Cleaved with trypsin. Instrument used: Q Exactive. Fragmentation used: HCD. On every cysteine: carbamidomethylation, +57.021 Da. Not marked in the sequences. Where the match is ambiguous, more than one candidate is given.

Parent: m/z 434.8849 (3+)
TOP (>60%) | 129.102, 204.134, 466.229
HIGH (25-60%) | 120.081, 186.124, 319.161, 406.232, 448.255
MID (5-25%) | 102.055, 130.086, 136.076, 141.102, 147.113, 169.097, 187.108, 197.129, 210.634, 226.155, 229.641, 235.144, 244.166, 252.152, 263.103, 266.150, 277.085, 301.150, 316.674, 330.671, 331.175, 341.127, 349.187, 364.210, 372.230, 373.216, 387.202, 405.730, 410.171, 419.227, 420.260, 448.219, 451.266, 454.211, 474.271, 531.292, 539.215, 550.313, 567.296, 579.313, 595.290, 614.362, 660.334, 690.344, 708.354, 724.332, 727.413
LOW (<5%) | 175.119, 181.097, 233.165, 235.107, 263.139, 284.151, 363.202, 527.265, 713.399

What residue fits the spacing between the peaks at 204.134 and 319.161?
Here the gap is 115.027, a match for aspartate (D) with its residue mass of 115.027.

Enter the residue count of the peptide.
Number of residues: 11.

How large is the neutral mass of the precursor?
With 1.00728 as the proton mass, (m/z − 1.00728) × 3 = 1301.633 Da.

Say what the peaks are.
102.06 is imm E, 120.08 is imm F, 129.10 is y_1-H2O, 130.09 is y_1-NH3, 136.08 is imm Y, 147.11 is y_1, 169.10 is b_2-NH3, 186.12 is b_2, 187.11 is y_2-NH3, 204.13 is y_2, 235.11 is internal-FD-CO, 235.14 is internal-YV-CO, 263.10 is internal-FD, 263.14 is internal-YV, 277.09 is internal-M(+15.99)E, 301.15 is y_3-H2O, 319.16 is y_3, 331.18 is b_3-H2O, 349.19 is b_3, 410.17 is internal-YVM(+15.99), 420.26 is a_4, 448.22 is y_4-H2O, 448.26 is b_4, 466.23 is y_4, 531.29 is b_5-CH4SO, 539.22 is internal-YVM(+15.99)E, 567.30 is a_5, 579.31 is y_5, 595.29 is b_5, 660.33 is b_6-CH4SO, 690.34 is y_6-H2O, 708.35 is y_6, 724.33 is b_6

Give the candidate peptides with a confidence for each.
GKYVM(+15.99)ELFDGK
How sure: near certain

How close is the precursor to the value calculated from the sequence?
Calculation gives m/z 434.8848, hence an error of +0.2 ppm.